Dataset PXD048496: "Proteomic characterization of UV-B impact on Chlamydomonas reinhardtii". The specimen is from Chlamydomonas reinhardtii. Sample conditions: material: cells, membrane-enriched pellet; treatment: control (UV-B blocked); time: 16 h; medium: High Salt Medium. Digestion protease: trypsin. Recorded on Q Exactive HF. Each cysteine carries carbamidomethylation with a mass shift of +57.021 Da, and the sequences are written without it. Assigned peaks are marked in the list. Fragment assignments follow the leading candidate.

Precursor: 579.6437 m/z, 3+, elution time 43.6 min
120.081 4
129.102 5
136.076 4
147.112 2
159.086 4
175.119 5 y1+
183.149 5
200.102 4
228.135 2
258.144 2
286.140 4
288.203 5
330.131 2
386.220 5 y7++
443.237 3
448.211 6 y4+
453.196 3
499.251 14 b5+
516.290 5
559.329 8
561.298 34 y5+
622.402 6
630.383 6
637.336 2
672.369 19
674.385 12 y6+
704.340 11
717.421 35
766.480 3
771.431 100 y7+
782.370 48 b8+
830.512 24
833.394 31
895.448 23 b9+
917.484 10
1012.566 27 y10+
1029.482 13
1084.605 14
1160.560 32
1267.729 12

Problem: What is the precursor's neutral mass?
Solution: 1735.909 Da; that is (m/z − 1.00728) times 3.

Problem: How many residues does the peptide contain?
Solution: Its length is 17 residues.

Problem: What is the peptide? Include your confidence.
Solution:
#1 KASPDPEGLAPLLEGSR (very strong, 99%)

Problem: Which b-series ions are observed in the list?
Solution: b5, b8 and b9.

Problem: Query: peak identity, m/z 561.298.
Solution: The identity of the m/z 561.298 peak is y5+: the last 5 residues (LEGSR), charge 1+.

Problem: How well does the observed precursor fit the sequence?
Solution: m/z calculated: 579.6441. Resulting error: -0.7 ppm.

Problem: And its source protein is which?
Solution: Uncharacterized protein (CHLRE_16g695050v5, A0A2K3CS97), residues 597 to 613.